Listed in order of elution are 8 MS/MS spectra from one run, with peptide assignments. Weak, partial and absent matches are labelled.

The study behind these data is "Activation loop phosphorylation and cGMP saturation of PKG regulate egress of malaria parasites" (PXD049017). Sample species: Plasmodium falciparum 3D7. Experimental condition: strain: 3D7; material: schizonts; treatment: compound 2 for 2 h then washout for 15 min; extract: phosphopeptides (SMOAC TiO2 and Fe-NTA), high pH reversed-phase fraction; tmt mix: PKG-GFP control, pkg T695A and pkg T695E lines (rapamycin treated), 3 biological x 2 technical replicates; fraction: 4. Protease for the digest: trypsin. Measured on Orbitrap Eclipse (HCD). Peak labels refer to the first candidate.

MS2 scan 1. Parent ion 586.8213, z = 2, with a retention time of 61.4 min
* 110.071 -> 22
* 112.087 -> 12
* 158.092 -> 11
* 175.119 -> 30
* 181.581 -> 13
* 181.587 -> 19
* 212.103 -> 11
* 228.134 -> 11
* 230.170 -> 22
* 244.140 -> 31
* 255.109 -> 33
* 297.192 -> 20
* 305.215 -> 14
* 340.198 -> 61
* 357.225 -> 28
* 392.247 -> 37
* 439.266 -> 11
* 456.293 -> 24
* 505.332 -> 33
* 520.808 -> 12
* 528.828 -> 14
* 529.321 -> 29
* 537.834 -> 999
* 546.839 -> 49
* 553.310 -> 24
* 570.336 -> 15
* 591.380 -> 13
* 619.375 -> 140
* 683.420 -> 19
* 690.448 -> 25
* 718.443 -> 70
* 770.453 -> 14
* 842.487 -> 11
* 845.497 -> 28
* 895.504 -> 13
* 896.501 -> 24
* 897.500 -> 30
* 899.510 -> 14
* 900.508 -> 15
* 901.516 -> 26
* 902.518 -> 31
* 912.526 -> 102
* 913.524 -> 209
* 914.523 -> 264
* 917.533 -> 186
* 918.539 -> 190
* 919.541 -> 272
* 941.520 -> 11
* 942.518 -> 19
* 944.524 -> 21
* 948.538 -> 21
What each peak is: 112.087 imm R-NH3 | 158.092 y1-NH3 | 175.119 y1 | 228.134 internal-LN | 244.140 y2-H3PO4 | 305.215 whole tag | 357.225 y3-H3PO4 | 392.247 b1 | 456.293 y4-H3PO4 | 505.332 b2 | 537.834 precursor-H3PO4++ | 570.336 y5-H3PO4 | 591.380 a3 | 619.375 b3 | 683.420 y6-H3PO4 | 690.448 a4 | 718.443 b4
Peptide: (tmtpro)-SLNVIS(ph)R (0.45); alternatively (tmtpro)-SLNVLS(ph)R (0.45)

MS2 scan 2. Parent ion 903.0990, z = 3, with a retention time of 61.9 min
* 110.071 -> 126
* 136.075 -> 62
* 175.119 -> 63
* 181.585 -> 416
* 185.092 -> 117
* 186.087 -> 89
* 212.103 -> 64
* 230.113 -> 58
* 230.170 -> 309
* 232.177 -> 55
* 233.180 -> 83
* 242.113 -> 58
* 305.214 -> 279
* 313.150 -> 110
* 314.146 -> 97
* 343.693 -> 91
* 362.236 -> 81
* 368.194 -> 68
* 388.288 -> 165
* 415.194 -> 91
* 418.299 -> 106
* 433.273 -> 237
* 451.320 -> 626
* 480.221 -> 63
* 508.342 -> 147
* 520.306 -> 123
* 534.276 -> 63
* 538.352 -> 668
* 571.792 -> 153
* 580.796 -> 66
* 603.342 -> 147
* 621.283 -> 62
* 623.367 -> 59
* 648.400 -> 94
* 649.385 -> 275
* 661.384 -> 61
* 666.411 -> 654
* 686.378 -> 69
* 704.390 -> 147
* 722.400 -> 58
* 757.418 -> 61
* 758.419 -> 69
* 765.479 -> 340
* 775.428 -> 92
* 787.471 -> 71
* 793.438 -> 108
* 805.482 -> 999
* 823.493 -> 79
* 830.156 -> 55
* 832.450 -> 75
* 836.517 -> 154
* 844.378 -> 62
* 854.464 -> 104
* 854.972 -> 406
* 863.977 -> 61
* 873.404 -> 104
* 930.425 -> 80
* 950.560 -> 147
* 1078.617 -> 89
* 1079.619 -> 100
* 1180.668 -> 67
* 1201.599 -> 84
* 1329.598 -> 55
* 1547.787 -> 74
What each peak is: 186.087 internal-AN | 212.103 internal-TAG-H2O | 230.113 internal-TAG | 305.214 whole tag | 314.146 internal-GANA | 362.236 b1 | 433.273 b2 | 451.320 y1 | 520.306 b3 | 538.352 y2 | 603.342 b4-H3PO4 | 648.400 y3-H2O | 649.385 y3-NH3 | 666.411 y3 | 704.390 b5-H3PO4 | 765.479 y4 | 775.428 b6-H3PO4 | 832.450 b7-H3PO4 | 836.517 y5 | 873.404 b6 | 930.425 b7 | 950.560 y6 | 1078.617 y8 | 1079.619 y8 isotope | 1329.598 b12-H3PO4
Peptide: (tmtpro)-GAST(ph)TAGS(ph)TTGATTGANAVQSK(tmtpro) (0.30); alternatively (tmtpro)-GASTT(ph)AGS(ph)TTGATTGANAVQSK(tmtpro) (0.15); alternatively (tmtpro)-GAST(ph)TAGST(ph)TGATTGANAVQSK(tmtpro) (0.10); alternatively (tmtpro)-GAST(ph)TAGSTT(ph)GATTGANAVQSK(tmtpro) (0.05)

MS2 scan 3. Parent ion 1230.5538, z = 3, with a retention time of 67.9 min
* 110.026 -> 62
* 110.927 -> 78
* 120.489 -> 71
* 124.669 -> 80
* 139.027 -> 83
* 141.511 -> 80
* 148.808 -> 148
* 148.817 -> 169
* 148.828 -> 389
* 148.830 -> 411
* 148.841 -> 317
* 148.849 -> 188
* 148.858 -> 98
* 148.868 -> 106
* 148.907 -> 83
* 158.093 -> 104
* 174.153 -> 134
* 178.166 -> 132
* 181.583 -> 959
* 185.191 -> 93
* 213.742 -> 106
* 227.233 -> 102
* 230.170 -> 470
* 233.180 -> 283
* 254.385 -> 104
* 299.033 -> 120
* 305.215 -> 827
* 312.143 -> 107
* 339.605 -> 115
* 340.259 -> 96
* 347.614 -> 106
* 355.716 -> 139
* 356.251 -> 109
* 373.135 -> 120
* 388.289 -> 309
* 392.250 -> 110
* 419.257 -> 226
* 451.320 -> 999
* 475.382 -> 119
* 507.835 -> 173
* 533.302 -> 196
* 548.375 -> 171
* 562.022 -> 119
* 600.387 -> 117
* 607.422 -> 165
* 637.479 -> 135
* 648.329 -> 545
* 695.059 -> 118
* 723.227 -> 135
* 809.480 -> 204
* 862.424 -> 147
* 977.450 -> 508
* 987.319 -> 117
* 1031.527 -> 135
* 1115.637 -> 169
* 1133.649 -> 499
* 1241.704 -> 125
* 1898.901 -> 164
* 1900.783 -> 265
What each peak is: 305.215 whole tag | 373.135 internal-NEE | 419.257 b1 | 451.320 y1 | 507.835 y3++ | 533.302 b2 | 648.329 b3 | 862.424 b5 | 977.450 b6
Peptide: (tmtpro)-NNDVDDINEEEDEEGNDEDT(ph)MK(tmtpro)K(tmtpro) (0.90)
Calculated mass: 3688.6393 Da
Bond coverage: 7 of 22
Taxon: Plasmodium falciparum

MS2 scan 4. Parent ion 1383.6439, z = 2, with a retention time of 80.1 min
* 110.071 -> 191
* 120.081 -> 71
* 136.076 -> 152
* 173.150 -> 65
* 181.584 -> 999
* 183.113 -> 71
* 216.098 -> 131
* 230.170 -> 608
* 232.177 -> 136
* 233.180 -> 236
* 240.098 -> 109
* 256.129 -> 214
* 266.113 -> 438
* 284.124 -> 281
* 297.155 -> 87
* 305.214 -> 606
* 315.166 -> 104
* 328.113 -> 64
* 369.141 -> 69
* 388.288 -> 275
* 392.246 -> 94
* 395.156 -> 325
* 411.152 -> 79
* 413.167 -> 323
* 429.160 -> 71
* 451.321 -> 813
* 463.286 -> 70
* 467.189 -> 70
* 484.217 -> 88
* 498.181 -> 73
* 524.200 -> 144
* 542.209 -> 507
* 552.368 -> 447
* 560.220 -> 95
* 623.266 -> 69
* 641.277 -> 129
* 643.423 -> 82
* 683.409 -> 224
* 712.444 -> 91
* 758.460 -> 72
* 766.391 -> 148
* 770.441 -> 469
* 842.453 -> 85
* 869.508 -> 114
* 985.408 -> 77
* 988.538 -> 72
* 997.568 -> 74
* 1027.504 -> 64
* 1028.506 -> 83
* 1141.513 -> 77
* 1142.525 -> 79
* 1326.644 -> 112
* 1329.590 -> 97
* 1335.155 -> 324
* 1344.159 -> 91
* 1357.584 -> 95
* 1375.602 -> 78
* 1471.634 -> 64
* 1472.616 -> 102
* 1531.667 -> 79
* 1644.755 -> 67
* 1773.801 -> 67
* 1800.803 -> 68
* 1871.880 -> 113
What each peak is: 284.124 b3-H3PO4 | 297.155 internal-VSQ-H2O | 305.214 whole tag | 315.166 internal-VSQ | 413.167 b4-H3PO4 | 451.321 y1 | 542.209 b5-H3PO4 | 552.368 y2 | 641.277 b6-H3PO4 | 683.409 y3 | 770.441 y4 | 842.453 y12++ | 869.508 y5 | 985.408 b9-H3PO4 | 997.568 y6 | 1141.513 b10-H3PO4 | 1142.525 b10-H3PO4 isotope | 1357.584 b12-H3PO4 | 1471.634 b13-H3PO4
Peptide: (ac)-AS(ph)TEEVSQERSENSIQVSMTK(tmtpro) (0.45); alternatively (ac)-AST(ph)EEVSQERSENSIQVSMTK(tmtpro) (0.45); alternatively (ac)-ASTEEVS(ph)QERSENSIQVSMTK(tmtpro) (0.05)
Taxon: Plasmodium falciparum

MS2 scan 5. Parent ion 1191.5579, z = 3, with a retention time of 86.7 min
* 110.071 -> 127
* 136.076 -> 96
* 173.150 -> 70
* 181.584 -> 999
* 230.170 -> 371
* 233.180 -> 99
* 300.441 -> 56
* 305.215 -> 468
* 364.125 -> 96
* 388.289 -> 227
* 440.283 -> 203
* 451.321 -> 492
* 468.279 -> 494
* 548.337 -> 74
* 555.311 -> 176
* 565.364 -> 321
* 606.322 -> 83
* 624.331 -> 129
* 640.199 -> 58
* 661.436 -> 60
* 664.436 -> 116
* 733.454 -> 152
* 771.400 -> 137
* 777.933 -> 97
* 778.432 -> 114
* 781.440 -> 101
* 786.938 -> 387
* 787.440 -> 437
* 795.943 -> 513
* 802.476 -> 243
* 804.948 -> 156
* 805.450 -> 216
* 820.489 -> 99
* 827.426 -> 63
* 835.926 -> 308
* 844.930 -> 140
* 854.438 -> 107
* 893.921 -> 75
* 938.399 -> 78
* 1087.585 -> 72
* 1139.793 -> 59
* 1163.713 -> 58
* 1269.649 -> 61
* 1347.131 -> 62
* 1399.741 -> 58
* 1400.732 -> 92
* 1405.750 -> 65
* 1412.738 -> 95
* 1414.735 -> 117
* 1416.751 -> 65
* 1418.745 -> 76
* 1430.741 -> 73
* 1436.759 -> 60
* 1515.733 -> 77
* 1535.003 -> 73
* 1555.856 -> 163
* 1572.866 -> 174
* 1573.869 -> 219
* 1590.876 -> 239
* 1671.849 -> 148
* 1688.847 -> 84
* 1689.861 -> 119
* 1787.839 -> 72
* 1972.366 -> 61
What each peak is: -
Peptide: no peptide assigned

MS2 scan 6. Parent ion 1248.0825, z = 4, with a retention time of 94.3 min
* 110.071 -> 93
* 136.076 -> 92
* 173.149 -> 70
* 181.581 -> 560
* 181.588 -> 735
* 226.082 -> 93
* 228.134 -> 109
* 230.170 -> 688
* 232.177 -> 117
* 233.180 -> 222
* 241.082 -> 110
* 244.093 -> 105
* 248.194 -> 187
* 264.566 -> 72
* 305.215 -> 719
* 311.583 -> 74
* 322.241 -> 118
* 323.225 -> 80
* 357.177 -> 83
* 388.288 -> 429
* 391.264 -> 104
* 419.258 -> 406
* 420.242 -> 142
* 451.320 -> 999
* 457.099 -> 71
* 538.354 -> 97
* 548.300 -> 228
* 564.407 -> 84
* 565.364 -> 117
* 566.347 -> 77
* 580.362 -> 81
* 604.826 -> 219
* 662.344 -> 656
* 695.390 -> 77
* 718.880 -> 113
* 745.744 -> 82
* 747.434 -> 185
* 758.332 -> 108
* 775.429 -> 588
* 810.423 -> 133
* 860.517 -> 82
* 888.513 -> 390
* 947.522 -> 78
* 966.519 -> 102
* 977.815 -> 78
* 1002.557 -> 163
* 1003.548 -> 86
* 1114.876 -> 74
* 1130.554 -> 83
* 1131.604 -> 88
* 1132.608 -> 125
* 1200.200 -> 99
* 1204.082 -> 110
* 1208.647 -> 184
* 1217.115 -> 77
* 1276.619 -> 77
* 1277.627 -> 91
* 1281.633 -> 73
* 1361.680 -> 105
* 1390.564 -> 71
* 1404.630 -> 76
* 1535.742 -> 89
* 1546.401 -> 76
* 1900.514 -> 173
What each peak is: 305.215 whole tag | 357.177 internal-ENL | 391.264 a1 | 419.258 b1 | 451.320 y1 | 548.300 b2 | 566.347 y2 | 604.826 y7++ | 662.344 b3 | 695.390 y3 | 718.880 y9++ | 747.434 a4 | 775.429 b4 | 810.423 y4 | 860.517 a5 | 888.513 b5 | 966.519 y5 | 1002.557 b6 | 1131.604 b7 | 1208.647 y7
Peptide: (tmtpro)-NENLLNENNM(ox)DNINMQEK(tmtpro)S(ph)ETEEDLDLERDEDK(tmtpro) (0.35); alternatively (tmtpro)-NENLLNENNMDNINM(ox)QEK(tmtpro)S(ph)ETEEDLDLERDEDK(tmtpro) (0.30); alternatively (tmtpro)-NENLLNENNM(ox)DNINMQEK(tmtpro)SET(ph)EEDLDLERDEDK(tmtpro) (0.20)
Taxon: Plasmodium falciparum

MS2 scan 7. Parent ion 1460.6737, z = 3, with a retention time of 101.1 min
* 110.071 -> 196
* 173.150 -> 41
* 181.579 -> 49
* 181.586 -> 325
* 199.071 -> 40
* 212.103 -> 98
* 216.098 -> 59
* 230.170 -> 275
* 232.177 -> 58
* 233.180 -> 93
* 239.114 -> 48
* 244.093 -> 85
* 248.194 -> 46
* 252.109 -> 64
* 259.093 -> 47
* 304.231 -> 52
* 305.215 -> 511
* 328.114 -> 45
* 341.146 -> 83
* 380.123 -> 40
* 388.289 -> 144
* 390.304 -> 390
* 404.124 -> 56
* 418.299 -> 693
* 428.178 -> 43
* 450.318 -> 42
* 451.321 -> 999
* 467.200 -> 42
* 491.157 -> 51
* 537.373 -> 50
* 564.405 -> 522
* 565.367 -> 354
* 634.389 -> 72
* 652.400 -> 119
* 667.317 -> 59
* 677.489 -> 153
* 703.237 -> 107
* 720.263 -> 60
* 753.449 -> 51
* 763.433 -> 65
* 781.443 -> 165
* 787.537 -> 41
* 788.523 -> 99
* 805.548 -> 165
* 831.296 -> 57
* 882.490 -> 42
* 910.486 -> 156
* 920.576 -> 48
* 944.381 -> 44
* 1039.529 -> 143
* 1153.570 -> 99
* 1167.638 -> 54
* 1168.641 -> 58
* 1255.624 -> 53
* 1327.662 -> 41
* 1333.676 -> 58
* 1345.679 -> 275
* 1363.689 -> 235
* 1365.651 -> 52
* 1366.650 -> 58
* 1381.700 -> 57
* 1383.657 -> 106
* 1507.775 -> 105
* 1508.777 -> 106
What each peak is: 110.071 imm H | 212.103 internal-NP | 216.098 internal-NT | 239.114 internal-HT | 244.093 internal-EN | 252.109 internal-NH | 259.093 internal-EE | 305.215 whole tag | 341.146 internal-PNE | 390.304 a1 | 404.124 internal-C(cam)DQ | 418.299 b1 | 428.178 internal-PNES | 451.321 y1 | 467.200 internal-NNHT | 491.157 internal-NESC(cam) | 537.373 a2 | 564.405 y2 | 565.367 b2 | 634.389 b3-H2O | 652.400 b3 | 677.489 y3 | 703.237 internal-PNESC(cam)D | 753.449 a4 | 763.433 b4-H2O | 781.443 b4 | 787.537 y4-H2O | 788.523 y4-NH3 | 805.548 y4 | 882.490 a5 | 910.486 b5 | 920.576 y5 | 1039.529 b6 | 1153.570 b7 | 1167.638 y7 | 1168.641 y7 isotope | 1365.651 b9-H2O | 1366.650 b9-H2O isotope | 1383.657 b9 | 1507.775 y10 | 1508.777 y10 isotope
Peptide: (tmtpro)-IFSEEENTEVESAENNHTNS(ph)LNPNESC(cam)DQIIK(tmtpro) (0.35); alternatively (tmtpro)-IFSEEENTEVES(ph)AENNHTNSLNPNESC(cam)DQIIK(tmtpro) (0.30); alternatively (tmtpro)-IFSEEENTEVESAENNHT(ph)NSLNPNESC(cam)DQIIK(tmtpro) (0.15); alternatively (tmtpro)-IFSEEENT(ph)EVESAENNHTNSLNPNESC(cam)DQIIK(tmtpro) (0.05)
Taxon: Plasmodium falciparum

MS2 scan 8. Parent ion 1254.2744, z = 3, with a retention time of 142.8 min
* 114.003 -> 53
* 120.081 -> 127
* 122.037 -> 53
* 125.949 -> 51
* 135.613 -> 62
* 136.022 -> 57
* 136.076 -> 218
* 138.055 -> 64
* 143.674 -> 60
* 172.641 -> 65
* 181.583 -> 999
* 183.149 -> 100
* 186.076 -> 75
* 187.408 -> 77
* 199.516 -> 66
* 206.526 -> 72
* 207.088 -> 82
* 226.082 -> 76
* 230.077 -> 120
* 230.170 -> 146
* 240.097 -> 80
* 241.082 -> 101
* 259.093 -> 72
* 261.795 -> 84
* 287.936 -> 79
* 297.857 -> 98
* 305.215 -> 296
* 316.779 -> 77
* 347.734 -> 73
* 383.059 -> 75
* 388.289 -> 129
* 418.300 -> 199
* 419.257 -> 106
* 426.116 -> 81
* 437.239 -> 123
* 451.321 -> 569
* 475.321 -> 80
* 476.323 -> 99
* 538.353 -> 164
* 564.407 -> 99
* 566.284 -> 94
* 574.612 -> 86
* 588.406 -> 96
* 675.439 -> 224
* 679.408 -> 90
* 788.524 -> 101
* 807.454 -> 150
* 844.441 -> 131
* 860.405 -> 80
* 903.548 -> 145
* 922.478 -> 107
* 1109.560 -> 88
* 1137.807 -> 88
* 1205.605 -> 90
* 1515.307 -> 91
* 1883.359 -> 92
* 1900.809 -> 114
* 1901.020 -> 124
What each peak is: -
Peptide: no peptide assigned